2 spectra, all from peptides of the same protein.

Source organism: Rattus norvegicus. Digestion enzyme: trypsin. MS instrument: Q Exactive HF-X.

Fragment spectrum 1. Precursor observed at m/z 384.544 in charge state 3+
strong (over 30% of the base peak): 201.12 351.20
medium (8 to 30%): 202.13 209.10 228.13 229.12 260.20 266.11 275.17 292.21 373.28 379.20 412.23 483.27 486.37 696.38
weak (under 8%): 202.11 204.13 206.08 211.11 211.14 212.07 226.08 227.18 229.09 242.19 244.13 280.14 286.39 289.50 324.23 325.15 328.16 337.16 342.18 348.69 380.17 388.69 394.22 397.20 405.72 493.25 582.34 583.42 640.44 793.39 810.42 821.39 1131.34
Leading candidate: DLLNNVAHAGK
Confidence: secure, 99%
Identified fragments: a2 = 201.12; b2-H2O = 211.11; b2 = 229.12; y3 = 275.17; internal AHA = 280.14; internal NNV = 328.16; internal AHAG = 337.16; internal LNN = 342.18; y7 2+ = 348.69; y4-H2O = 394.22; y8-NH3 2+ = 397.20; y8 2+ = 405.72; y4 = 412.23; y5 = 483.27; y6 = 582.34; y7 = 696.38; y8-NH3 = 793.39; y8 = 810.42

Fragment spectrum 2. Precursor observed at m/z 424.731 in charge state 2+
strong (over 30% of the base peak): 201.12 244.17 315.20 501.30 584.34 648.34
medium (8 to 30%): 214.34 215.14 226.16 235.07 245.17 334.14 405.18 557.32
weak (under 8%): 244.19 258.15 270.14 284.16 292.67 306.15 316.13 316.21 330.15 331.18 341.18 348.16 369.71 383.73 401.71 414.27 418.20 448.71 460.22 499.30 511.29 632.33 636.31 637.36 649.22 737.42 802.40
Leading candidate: SLM[+15.9949]SVAPK
Confidence: secure, 99%
Identified fragments: b2 = 201.12; y2 = 244.17; b3-CH4SO = 284.16; y3 = 315.20; internal M[+15.9949]SV-H2O = 316.13; b3-H2O = 330.15; internal M[+15.9949]SV = 334.14; b3 = 348.16; internal M[+15.9949]SVA = 405.18; y4 = 414.27; y5 = 501.30; y6-CH4SO = 584.34; y6 = 648.34

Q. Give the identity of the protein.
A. 4-aminobutyrate aminotransferase, mitochondrial (Abat, P50554).

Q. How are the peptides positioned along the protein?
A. SLMSVAPK (146-153), DLLNNVAHAGK (403-413).

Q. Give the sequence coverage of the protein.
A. A total of 19 of 500 residues (4%).